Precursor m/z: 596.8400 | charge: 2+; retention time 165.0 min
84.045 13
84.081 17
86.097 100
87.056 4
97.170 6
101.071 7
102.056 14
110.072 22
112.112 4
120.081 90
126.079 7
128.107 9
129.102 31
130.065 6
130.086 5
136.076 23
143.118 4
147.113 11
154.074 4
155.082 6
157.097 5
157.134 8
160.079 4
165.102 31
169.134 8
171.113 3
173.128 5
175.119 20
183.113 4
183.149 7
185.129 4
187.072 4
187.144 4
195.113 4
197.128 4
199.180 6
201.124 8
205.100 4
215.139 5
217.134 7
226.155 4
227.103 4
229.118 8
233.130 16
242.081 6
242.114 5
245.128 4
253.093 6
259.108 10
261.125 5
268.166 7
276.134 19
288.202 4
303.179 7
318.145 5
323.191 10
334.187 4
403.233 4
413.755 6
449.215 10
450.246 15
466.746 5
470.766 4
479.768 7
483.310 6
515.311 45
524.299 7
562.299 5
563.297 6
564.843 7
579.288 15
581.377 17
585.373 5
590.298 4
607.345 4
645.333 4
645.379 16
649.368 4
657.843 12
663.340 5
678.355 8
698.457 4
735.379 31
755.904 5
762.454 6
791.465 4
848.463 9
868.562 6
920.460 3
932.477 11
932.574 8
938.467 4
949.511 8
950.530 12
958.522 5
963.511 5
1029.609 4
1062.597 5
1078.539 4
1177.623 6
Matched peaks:
y1 +R	175.12
y2 +I	288.20
y5 +M(+15.99)TI	649.37
y6 +I	762.45
y8 +GL	932.57
y9 +P	1029.61
y9++	515.31
b2 +YP	261.13
b3 +G	318.15
y5-CH4SO	585.37
y6-CH4SO	698.46
y8-CH4SO	868.56
y9-CH4SO++	483.31
a2	233.13
p-CH4SO++	564.84
internal-PGL	268.17
imm. L/I	86.10
imm. Y	136.08
Candidate sequences:
1) YPGLIM(+15.99)TIIR - 99%
Modified residues: oxidation on M6 | Molecular formula: C55H93N13O14S | Theoretical neutral mass: 1191.6686 Da | Precursor error: -2.6 ppm | Bond coverage: 7 of 9 | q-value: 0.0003 | From protein: Coatomer subunit beta (betaCOP, P45437) | Protein's organism: Drosophila melanogaster | Measured neutral mass: 1191.665 Da | Residues the ladder does not order: M6-I8
Looks chimeric with: FQPVHDLTIGVEFGAR, charge 3, m/z 595.98; its peaks: b2 276.13, y3 303.18, y4 450.25, y5 579.29, y6 678.36, y7 735.38, y8 848.46, b8 938.47, y9 949.51, y10 1062.60, y11 1177.62

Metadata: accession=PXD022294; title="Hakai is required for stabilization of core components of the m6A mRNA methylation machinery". Biological source: Drosophila melanogaster. The study asks how the E3 ubiquitin ligase Hakai contributes to the m6A mRNA methyltransferase complex in Drosophila S2R+ cells. Proteome analyses compared Hakai-depleted cells with lacZ dsRNA control cells using SILAC forward and reverse label swaps, and label-free proteomes were acquired for control knockdowns. Conditions of this sample: strain: S2R+; material: cells; genotype: control knockdown (lacZ dsRNA). The digesting enzyme was trypsin. Setup: Q Exactive Plus, HCD.